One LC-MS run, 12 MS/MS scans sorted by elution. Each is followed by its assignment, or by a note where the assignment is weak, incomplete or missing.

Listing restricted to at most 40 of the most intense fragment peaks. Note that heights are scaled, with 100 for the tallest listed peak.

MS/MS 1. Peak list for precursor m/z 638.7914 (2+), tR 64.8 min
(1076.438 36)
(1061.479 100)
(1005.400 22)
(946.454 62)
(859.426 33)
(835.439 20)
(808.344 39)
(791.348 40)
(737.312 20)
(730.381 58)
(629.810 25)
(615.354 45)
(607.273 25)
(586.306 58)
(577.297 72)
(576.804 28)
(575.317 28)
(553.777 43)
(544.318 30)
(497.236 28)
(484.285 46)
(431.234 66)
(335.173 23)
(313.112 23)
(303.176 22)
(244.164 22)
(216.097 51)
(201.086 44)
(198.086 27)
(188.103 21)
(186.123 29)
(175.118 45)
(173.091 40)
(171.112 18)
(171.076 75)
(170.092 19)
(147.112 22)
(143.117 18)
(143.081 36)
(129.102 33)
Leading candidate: (cam)-GTDSEDAIQQR
Estimated confidence: fair
Labelled peaks: 1061.479 -> y9 | 431.234 -> y3 | 946.454 -> y8 | 730.381 -> y6 | 216.097 -> b2 | 615.354 -> y5 | 175.118 -> y1 | 859.426 -> y7 | 544.318 -> y4 | 198.086 -> b2-H2O | 313.112 -> b3-H2O | 303.176 -> y2 | 188.103 -> a2

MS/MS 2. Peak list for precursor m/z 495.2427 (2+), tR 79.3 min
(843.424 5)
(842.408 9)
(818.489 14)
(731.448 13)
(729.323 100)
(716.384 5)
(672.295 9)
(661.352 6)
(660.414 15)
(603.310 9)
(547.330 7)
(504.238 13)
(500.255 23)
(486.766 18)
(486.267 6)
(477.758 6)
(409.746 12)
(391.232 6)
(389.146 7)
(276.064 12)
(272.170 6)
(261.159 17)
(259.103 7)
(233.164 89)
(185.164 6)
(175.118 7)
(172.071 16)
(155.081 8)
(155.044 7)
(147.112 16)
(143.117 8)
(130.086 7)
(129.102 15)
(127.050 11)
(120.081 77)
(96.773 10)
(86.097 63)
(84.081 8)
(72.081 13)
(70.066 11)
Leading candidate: FLGGN(deam)NNPR
Estimated confidence: good
Labelled peaks: 729.323 -> y7 | 233.164 -> a2 | 120.081 -> immonium F | 86.097 -> immonium L/I | 500.255 -> y4 | 261.159 -> b2 | 70.066 -> immonium P | 842.408 -> y8 | 175.118 -> y1 | 272.170 -> y2

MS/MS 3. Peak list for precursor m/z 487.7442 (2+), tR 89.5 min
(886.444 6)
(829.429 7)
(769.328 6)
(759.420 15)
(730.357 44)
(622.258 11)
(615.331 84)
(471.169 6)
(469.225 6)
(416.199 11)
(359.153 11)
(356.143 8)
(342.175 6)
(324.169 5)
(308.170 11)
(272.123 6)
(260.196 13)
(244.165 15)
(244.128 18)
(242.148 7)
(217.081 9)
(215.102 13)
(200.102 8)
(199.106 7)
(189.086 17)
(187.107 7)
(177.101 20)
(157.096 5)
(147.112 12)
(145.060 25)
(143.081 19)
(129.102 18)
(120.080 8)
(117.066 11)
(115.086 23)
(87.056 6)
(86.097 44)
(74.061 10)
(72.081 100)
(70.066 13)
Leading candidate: SGVDPEELK with an M+1 precursor
Estimated confidence: firm
Labelled peaks: 72.081 -> immonium V | 615.331 -> y5 | 730.357 -> y6 | 86.097 -> immonium L/I | 145.060 -> b2 | 244.128 -> b3 | 129.102 -> y1-H2O | 70.066 -> immonium P | 215.102 -> internal VD | 260.196 -> y2 | 147.112 -> y1 | 117.066 -> a2 | 308.170 -> y5²⁺ | 359.153 -> b4 | 356.143 -> internal PEE | 187.107 -> internal VD-CO | 829.429 -> y7 | 471.169 -> internal DPEE | 886.444 -> y8 | 469.225 -> internal PEEL | 272.123 -> internal GVD | 157.096 -> internal GV

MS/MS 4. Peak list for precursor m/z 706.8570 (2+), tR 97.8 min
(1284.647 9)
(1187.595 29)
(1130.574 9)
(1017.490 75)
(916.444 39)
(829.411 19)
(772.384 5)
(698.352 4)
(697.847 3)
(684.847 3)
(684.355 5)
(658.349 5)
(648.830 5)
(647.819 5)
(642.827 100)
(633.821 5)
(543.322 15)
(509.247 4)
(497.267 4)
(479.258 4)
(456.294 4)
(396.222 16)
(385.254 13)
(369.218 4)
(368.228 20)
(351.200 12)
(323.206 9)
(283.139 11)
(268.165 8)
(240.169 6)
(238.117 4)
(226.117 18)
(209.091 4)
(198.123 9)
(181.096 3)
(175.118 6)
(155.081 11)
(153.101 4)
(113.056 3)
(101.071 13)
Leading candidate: (cam)-APGITSGNDSAPLR
Estimated confidence: fair
Labelled peaks: 642.827 -> y13²⁺ | 1017.490 -> y10 | 916.444 -> y9 | 1187.595 -> y12 | 368.228 -> y3-NH3 | 829.411 -> y8 | 226.117 -> b2 | 396.222 -> b4 | 543.322 -> y5 | 385.254 -> y3 | 101.071 -> a1 | 283.139 -> b3 | 155.081 -> internal PG | 198.123 -> a2 | 1284.647 -> y13 | 1130.574 -> y11 | 268.165 -> internal PGI | 175.118 -> y1 | 633.821 -> y13-H2O²⁺ | 772.384 -> y7 | 658.349 -> y6 | 479.258 -> b5-H2O | 456.294 -> y4 | 497.267 -> b5 | 509.247 -> y10²⁺ | 698.352 -> precursor-H2O²⁺+i | 697.847 -> precursor-H2O²⁺

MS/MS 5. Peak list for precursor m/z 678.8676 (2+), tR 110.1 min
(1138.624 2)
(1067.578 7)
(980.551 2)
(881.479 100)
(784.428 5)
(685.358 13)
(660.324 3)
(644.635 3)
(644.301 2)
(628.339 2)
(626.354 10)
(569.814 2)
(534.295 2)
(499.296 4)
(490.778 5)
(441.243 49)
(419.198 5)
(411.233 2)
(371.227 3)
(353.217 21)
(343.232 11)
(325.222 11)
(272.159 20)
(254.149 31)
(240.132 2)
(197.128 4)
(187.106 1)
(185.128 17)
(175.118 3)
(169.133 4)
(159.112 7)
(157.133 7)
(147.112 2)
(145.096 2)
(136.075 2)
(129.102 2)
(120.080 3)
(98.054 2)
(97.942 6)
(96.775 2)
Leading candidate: IASVPVGEAM(cam)LGR
Estimated confidence: speculative
Could also be: IASVPVGE(cam)AMLGR (speculative)
Labelled peaks (first sequence): 254.149 -> b3-H2O | 353.217 -> b4-H2O | 272.159 -> b3 | 185.128 -> b2 | 343.232 -> a4 | 1067.578 -> y10-H2O | 157.133 -> a2 | 371.227 -> b4 | 175.118 -> y1 | 534.295 -> y10-H2O²⁺

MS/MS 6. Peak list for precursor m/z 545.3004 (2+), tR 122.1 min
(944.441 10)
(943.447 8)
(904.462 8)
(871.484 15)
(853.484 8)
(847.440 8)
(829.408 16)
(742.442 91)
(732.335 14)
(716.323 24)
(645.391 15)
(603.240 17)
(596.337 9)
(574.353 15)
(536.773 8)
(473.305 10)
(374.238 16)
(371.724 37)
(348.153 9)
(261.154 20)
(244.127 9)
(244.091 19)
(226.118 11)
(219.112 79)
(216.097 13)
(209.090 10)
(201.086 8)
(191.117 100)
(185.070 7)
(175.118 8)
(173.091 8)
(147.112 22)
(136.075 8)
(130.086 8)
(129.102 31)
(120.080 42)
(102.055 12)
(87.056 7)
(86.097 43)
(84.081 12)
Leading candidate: AFEPATVNIK
Estimated confidence: good
Peptide ends: one end was not made by the enzyme
Labelled peaks: 191.117 -> a2 | 742.442 -> y7 | 219.112 -> b2 | 86.097 -> immonium L/I | 120.080 -> immonium F | 371.724 -> y7²⁺ | 129.102 -> y1-H2O | 147.112 -> y1 | 374.238 -> y3 | 645.391 -> y6 | 574.353 -> y5 | 871.484 -> y8 | 102.055 -> immonium E | 84.081 -> immonium K-NH3 | 473.305 -> y4 | 348.153 -> b3 | 596.337 -> internal PATVNI | 130.086 -> y1-NH3 | 173.091 -> internal AT | 87.056 -> immonium N

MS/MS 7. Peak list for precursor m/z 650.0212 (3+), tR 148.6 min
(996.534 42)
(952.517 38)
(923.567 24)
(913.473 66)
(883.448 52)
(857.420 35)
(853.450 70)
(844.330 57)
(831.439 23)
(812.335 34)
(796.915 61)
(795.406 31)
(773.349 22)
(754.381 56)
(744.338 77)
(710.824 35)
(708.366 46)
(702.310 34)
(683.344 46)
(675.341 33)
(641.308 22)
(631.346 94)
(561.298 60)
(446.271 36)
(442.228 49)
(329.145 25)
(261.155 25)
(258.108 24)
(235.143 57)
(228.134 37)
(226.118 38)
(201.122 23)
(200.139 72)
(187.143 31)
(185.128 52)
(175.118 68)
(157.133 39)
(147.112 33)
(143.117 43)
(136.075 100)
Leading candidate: (cam)-GLKPEETALVVAHDAVNK
Estimated confidence: tentative
Could also be: GLK(cam)PEETALVVAHDAVNK (speculative)
Labelled peaks (first sequence): 200.139 -> a2 | 853.450 -> y8 | 796.915 -> y15²⁺ | 754.381 -> y7 | 883.448 -> b8 | 442.228 -> b8²⁺ | 683.344 -> y6 | 996.534 -> b9 | 952.517 -> y9 | 228.134 -> b2 | 147.112 -> y1 | 261.155 -> y2 | 641.308 -> internal PEETAL

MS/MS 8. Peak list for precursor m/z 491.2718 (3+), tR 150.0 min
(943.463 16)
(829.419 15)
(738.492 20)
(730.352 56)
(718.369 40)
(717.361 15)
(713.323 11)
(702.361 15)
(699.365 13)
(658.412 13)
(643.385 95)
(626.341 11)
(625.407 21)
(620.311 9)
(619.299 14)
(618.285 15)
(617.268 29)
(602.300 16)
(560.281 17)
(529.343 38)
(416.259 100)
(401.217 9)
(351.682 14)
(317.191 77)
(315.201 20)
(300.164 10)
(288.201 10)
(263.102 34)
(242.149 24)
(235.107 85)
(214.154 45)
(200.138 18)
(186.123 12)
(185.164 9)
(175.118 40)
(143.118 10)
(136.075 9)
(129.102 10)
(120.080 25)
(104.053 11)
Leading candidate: MNK(cam)ADLVNLVAAR
Estimated confidence: speculative
Could also be: (cam)-MNKADLVNLVAAR (speculative); MNKAD(cam)LVNLVAAR (speculative)
Labelled peaks (first sequence): 416.259 -> y4 | 643.385 -> y6 | 317.191 -> y3 | 730.352 -> b6 | 175.118 -> y1 | 529.343 -> y5 | 617.268 -> b5 | 242.149 -> internal VAA | 943.463 -> b8 | 702.361 -> a6 | 829.419 -> b7 | 713.323 -> b6-NH3 | 104.053 -> immonium M | 300.164 -> y3-NH3

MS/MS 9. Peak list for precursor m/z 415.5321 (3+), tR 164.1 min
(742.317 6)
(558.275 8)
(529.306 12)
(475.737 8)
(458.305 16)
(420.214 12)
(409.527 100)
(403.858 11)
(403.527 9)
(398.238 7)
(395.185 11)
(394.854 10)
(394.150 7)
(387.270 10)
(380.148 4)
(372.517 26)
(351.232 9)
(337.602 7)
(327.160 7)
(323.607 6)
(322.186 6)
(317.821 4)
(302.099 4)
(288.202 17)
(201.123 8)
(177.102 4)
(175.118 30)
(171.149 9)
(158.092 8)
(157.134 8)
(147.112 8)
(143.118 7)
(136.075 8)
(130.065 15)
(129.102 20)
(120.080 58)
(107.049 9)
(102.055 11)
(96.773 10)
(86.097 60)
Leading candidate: EFETELAVIR with a calcium ion in place of two protons (+37.947 Da) (unlocalised)
Estimated confidence: good
Labelled peaks: 409.527 -> precursor-H2O³⁺ | 86.097 -> immonium L/I | 120.080 -> immonium F | 175.118 -> y1 | 372.517 -> y9³⁺ | 288.202 -> y2 | 458.305 -> y4 | 420.214 -> y7²⁺ | 102.055 -> a1 | 387.270 -> y3 | 475.737 -> y8-H2O²⁺ | 158.092 -> y1-NH3 | 558.275 -> y9²⁺

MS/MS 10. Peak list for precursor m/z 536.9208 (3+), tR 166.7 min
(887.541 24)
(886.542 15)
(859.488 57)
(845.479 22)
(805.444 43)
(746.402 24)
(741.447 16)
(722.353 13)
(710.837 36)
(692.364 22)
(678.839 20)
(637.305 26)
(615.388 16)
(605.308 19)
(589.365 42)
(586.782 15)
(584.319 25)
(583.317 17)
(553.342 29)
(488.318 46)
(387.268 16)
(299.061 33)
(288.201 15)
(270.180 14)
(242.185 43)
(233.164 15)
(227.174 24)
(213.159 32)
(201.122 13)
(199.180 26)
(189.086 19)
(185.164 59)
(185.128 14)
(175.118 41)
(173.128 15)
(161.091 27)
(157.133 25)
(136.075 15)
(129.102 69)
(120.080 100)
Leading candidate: TSFTGEDM(ox)LTTVLR + a sodium ion in place of a proton (+21.982 Da) (site open)
Estimated confidence: good
Labelled peaks: 120.080 -> immonium F | 488.318 -> y4 | 589.365 -> y5 | 175.118 -> y1 | 710.837 -> y12²⁺ | 161.091 -> a2 | 637.305 -> y11²⁺ | 678.839 -> y12-CH4SO²⁺ | 189.086 -> b2 | 605.308 -> y11-CH4SO²⁺ | 387.268 -> y3 | 586.782 -> y10²⁺ | 288.201 -> y2

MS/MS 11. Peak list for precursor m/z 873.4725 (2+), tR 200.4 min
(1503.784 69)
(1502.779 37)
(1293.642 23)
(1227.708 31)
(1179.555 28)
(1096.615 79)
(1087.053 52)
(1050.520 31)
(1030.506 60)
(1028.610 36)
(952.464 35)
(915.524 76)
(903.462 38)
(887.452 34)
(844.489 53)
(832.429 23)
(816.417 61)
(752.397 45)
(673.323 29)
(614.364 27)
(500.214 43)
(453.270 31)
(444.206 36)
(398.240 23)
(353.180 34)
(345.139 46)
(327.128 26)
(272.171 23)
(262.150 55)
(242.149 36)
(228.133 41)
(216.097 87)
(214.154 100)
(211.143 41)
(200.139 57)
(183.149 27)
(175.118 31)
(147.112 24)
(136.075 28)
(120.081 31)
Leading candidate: EQLM(ox)AQIAGAINAVATK with an M+1 precursor
Estimated confidence: fair
Labelled peaks: 915.524 -> y10 | 844.489 -> y9 | 500.214 -> b4-H2O | 1028.610 -> y11 | 353.180 -> b3-H2O | 1227.708 -> y13 | 614.364 -> y13²⁺ | 147.112 -> y1

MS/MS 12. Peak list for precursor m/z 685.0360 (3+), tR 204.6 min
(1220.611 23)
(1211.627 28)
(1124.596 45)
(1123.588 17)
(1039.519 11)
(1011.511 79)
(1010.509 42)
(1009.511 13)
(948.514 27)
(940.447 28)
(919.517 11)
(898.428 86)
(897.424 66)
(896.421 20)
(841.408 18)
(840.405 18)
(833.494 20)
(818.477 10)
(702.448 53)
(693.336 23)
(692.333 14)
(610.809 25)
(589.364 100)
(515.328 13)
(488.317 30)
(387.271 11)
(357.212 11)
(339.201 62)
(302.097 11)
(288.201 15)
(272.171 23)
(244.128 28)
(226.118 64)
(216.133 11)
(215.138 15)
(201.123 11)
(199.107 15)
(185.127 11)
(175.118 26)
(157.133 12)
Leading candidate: LALK(cam)TSFTGEDMLTTVLR
Estimated confidence: tentative
Labelled peaks: 589.364 -> y5 | 702.448 -> y6 | 488.317 -> y4 | 948.514 -> y8 | 175.118 -> y1 | 610.809 -> b11²⁺ | 1220.611 -> b11 | 833.494 -> y7 | 288.201 -> y2 | 157.133 -> a2 | 387.271 -> y3 | 302.097 -> internal GED | 919.517 -> b8 | 185.127 -> b2 | 818.477 -> b7

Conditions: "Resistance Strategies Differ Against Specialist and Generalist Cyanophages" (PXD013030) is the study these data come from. Recorded for this sample: organism: Synechococcus; treatment: cyanophage infection. The proteins underwent trypsin digestion. Mass spectrometer: Q Exactive. Fragmentation method: HCD.